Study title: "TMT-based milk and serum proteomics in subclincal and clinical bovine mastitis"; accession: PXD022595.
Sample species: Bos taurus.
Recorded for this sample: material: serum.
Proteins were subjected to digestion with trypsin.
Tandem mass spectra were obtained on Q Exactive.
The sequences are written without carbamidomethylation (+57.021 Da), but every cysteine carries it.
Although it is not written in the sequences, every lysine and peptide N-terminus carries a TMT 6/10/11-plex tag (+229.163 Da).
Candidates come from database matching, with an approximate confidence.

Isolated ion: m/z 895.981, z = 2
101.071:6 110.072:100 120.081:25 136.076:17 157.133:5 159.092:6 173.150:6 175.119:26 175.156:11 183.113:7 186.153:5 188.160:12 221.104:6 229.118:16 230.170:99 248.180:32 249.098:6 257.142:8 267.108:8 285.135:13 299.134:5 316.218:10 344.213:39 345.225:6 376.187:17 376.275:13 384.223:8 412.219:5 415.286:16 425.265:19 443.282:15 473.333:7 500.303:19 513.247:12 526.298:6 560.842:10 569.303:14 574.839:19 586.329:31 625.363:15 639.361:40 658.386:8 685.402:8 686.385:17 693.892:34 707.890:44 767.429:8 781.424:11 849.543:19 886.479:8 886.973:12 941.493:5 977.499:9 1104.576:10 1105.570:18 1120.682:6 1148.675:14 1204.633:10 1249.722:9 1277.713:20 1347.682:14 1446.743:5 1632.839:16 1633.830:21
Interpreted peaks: y1 +R = 175.119 | y3 +GL = 345.225 | y6 +PGS = 586.329 | y7 +V = 685.402 | y10 +YQQ = 1104.576 | b11 = 1446.743 | y6-17 = 569.303 | p-18(2+) = 886.973 | imm(Q) = 101.071 | imm(Y) = 136.076 | imm(W) = 159.092 | intact tag = 230.170
Best candidate: GVDWYQQVPGSGLR
Posterior probability: 40%
Precursor neutral mass: 1789.947 Da